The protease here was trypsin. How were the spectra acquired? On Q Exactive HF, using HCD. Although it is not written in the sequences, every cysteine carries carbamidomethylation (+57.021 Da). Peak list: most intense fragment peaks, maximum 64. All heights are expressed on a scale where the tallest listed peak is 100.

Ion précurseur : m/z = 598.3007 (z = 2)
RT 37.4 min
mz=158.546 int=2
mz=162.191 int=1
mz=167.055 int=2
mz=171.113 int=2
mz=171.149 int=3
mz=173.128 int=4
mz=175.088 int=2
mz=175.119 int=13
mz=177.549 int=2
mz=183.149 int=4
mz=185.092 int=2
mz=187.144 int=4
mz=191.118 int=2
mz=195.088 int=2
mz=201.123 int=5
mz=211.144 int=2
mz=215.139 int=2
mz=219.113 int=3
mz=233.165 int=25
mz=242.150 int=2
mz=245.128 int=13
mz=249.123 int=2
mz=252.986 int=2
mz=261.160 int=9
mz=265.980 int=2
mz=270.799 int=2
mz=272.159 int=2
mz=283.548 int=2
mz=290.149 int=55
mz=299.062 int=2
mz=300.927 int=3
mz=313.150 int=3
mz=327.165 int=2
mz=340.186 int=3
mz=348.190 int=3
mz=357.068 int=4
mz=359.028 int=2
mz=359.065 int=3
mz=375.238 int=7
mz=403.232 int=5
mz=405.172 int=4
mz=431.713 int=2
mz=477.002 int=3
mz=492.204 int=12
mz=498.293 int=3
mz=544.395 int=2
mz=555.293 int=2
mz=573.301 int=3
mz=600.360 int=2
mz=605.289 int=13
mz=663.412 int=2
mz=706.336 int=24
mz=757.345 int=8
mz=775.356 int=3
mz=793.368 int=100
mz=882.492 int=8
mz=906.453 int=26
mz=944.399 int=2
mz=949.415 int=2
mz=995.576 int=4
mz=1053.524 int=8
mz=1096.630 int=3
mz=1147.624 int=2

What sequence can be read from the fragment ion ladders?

A precursor at m/z 598.3007 with charge 2+ means a neutral mass of 1194.587 Da.

y ladder (C-terminus first), start = water + proton (19.018):
y1 175.119: +156.101 = R
y3 405.172: +230.053 = a gap consistent with D + D
y4 492.204: +87.032 = S
y5 605.289: +113.085 = L/I
y6 706.336: +101.047 = T
y7 793.368: +87.032 = S
y9 1053.524: +260.156 = a gap that could be F + L/I
Between the last y ion and the whole peptide (MH+): 142.07 = a gap consistent with A + A

b ladder, starting at 1.007 for a proton, read from the N-terminus:
b? 290.149: +289.142 = a gap (residues unknown)
b? 403.232: +113.083 = L/I
b? 906.453: +503.221 = a gap (residues unknown)
From the last b ion up to MH+ less water: 271.13 = a gap that could be D + R

From b 290.149, y 1053.524 and the neutral mass: 147.07 = F
From b 906.453, y 405.172 and the neutral mass: 115.02 = D
From b 906.453, y 175.119 and the neutral mass: 115.03 = D

Putting the steps together: [gap 142.07]FLSTLSDDR. This is not a full sequence. Leu and Ile weigh the same, so both are written L.

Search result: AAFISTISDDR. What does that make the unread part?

Gap 142.07 -> AA (142.074)
Calculated mass 1194.588 Da; observed 1194.587 Da.

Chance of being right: 0.99
Fragment ions:
173.128 int(IS-CO)
175.119 y(1)
187.144 int(TI-CO)
191.118 int(AF-CO)
201.123 int(IS)
215.139 int(TI)
219.113 int(AF)
233.165 int(FI-CO)
261.160 int(FI)
290.149 b(3)
348.190 int(FIS)
375.238 a(4)
403.232 b(4)
405.172 y(3)
492.204 y(4)
573.301 b(6)-H2O
605.289 y(5)
706.336 y(6)
775.356 y(7)-H2O
793.368 y(7)
906.453 b(9)
1053.524 y(9)